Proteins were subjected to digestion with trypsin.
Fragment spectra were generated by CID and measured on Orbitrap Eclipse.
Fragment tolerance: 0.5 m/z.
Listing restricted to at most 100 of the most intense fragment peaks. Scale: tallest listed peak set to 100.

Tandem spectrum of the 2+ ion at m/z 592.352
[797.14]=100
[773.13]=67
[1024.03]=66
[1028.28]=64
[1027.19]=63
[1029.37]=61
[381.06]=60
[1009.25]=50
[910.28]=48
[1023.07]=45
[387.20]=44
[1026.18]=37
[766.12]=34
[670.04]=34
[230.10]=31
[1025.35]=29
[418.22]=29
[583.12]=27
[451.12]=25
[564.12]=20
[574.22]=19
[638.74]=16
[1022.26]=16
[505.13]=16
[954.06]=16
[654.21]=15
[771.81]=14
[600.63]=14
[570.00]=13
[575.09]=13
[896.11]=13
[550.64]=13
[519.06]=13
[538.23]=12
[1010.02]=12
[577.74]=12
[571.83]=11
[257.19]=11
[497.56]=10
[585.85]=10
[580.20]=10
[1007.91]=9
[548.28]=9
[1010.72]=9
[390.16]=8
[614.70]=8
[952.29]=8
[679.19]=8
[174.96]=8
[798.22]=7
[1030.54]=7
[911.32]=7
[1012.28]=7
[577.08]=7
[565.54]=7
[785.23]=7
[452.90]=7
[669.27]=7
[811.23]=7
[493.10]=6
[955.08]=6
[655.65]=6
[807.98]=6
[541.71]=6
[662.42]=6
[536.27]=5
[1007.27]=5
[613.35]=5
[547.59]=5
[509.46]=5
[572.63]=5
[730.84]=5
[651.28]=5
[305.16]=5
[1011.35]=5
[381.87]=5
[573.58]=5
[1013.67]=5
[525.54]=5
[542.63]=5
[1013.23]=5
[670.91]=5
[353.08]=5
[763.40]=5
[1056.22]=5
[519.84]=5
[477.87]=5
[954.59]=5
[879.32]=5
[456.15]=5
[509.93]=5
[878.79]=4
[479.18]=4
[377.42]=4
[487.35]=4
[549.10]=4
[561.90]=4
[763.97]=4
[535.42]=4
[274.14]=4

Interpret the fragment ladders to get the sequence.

The uncharged mass of the precursor at m/z 592.352 (2+) is 1182.689 Da.

With water plus a proton (19.018) as the starting point, the y ladder from the C-terminus reads:
y1 174.96: +155.94 = R
y2 274.14: +99.18 = V
y3 387.20: +113.06 = L/I
y5 679.19: +291.99 = a gap (could be E + Y, in either order)
y6 766.12: +86.93 = S
Delta mass, final y ion to intact peptide (MH+): 417.58 = L/I with the terminal +304.21

Series: b; read from: N-terminus; start: a proton (1.007):
b1 418.22: +417.21 = L/I with the terminal +304.21
b2 505.13: +86.91 = S
b4 797.14: +292.01 = a gap (could be E + Y, in either order)
b5 910.28: +113.14 = L/I
b6 1009.25: +98.97 = V
Last b ion to MH+ minus water: 156.44 = R

What the steps support is (tmtpro)-LS[gap 292.01]LVR; they leave the rest open. Each L may be isoleucine.

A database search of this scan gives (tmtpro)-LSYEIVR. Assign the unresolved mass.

YE accounts for the 292.01 gap (calc. 292.106).
Calculated mass 1182.693 Da; observed 1182.689 Da.

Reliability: probable, 85%
Labelled peaks: 174.96 y1 | 274.14 y2 | 387.20 y3 | 390.16 a1 | 418.22 b1 | 505.13 b2 | 583.12 parent-H2O^2+ | 679.19 y5 | 766.12 y6 | 797.14 b4 | 798.22 b4 13C | 910.28 b5 | 911.32 b5 13C | 1009.25 b6